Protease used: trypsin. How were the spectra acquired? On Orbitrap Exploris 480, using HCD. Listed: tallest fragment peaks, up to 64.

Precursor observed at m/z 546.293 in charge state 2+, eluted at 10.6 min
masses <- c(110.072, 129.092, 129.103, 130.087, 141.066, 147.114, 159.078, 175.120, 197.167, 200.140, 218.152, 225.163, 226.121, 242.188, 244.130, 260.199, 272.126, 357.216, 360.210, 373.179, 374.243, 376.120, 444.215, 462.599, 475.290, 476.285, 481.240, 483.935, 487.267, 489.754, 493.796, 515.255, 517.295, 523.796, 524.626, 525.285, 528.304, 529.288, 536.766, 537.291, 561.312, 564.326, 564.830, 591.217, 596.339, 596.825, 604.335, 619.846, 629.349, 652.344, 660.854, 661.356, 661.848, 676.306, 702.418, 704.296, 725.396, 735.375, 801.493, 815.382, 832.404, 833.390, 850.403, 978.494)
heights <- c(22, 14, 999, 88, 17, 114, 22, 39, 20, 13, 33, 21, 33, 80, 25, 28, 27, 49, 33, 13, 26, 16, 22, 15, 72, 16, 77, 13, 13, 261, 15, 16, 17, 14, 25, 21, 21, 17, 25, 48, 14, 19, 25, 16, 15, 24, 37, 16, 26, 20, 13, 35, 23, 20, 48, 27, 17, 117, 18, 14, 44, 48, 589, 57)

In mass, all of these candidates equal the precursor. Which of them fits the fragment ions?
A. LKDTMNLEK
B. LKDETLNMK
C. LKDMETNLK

C. A count of matched b and y ions gives 7 for A, 7 for B and 11 for C.

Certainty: high
Assigned peaks:
y1: 147.11
y2: 260.20
y3: 374.24
y4: 475.29
y5: 604.34
y6: 735.38
y7: 850.40
y8: 978.49
y8²⁺: 489.75
b2: 242.19
b3: 357.22
y1-H2O: 129.10
y1-NH3: 130.09
y8-NH3²⁺: 481.24
b2-NH3: 225.16
prec-H2O²⁺: 537.29
int(KD): 244.13
int(DME): 376.12